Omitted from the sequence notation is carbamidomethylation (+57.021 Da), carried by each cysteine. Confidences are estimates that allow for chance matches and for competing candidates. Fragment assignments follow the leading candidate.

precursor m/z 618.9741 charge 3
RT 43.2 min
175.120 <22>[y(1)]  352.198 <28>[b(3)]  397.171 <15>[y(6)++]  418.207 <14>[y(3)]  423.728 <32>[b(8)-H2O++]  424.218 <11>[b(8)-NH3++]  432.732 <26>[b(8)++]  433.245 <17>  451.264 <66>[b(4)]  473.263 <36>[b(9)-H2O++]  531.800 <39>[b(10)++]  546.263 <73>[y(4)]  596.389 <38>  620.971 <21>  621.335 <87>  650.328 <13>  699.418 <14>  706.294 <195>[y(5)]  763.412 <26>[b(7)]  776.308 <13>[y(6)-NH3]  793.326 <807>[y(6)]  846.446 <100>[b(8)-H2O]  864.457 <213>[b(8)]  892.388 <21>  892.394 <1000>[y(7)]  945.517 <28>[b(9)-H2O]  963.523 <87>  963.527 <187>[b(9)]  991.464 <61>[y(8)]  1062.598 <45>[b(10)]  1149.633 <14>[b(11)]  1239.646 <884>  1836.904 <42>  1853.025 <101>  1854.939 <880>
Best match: ITHVPTNTVVSCQNER
Assignment confidence: 99%
Molecular formula: C76H127N25O27S | Theoretical neutral mass: 1853.9054 Da | Error: -2.7 ppm | Matched intensity: 58% | Stretches of unproven order: I1-H3, P5-N7, N14-E15

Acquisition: The origin of the sample is Pseudomonas fluorescens. Pseudomonas fluorescens isolates from an apple packhouse that inhibit Listeria on solid media were profiled by whole-cell lysate proteomics to compare secretion system proteins, especially the type VI secretion system, among strains. Four strains were analysed. Conditions of this sample: material: cells; medium: BHI broth; time: 24 h growth; extract: whole-cell lysate, tryptic digest. The protease here was trypsin. The data come from TripleTOF 6600.